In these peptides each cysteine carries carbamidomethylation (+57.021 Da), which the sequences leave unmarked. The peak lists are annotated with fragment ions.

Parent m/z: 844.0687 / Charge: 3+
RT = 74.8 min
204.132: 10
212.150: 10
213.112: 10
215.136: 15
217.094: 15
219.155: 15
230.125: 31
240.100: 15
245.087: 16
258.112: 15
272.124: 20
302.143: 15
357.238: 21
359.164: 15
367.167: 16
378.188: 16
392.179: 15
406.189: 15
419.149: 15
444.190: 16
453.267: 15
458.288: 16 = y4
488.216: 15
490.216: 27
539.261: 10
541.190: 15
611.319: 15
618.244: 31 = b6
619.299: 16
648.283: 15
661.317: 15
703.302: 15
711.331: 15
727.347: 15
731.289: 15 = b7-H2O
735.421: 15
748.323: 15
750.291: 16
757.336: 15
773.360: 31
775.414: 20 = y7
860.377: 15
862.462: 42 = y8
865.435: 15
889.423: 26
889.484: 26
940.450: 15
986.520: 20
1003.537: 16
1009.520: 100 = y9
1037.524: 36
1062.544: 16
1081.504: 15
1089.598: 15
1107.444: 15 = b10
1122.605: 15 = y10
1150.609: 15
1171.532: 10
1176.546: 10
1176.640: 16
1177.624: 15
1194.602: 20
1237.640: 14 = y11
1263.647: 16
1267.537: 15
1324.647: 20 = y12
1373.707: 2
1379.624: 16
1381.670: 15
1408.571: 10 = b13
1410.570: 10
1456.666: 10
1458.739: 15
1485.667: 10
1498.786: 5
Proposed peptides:
1. GTMQEAMTQEVSDIFSDTTTPIK 0.90
Mods: none | Chemical formula: C106H172N26O41S2 | Calculated mass: 2529.1615 Da | Mass error: +9.0 ppm | Explained intensity: 23% | Bond coverage: 9 of 22 | Order taken from the database: G1-A6, M7-E10, D17-T19, T20-K23

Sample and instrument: Material from Oncorhynchus mykiss was analysed. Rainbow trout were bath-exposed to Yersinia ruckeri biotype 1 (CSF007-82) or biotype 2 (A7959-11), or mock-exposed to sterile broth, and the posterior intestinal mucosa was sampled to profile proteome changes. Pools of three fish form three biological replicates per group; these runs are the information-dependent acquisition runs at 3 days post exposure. Protease: trypsin. The measurements were made on TripleTOF 5600.